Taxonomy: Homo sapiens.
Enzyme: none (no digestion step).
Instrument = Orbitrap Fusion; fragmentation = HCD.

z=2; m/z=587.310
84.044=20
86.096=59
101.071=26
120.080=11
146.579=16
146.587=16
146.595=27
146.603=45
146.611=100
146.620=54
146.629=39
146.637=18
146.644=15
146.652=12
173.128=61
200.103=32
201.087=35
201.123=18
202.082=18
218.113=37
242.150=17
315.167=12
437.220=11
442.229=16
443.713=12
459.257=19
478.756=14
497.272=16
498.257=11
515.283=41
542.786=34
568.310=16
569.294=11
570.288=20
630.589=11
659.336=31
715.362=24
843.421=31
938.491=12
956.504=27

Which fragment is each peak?
y2 +QA 218.113, y4 +QL 459.257, y6 +AE 659.336, b2 +SL 201.123, b5 +SNL 515.283, b7 +AE 715.362, b8 +Q 843.421, b9 +L 956.504, y2-H2O 200.103, y2-NH3 201.087, y4-NH3 442.229, y5-H2O 570.288, b5-H2O 497.272, b5-NH3 498.257, b6-H2O 568.310, b6-NH3 569.294, b9-H2O 938.491, a2 173.128, int. SN 202.082, int. QL 242.150, int. LSN 315.167, imm E-H2O 84.044, imm L/I 86.096, imm Q 101.071

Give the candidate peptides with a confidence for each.
SLSNLAEQLQA 0.99

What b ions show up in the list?
b2, b5, b7, b8 and b9.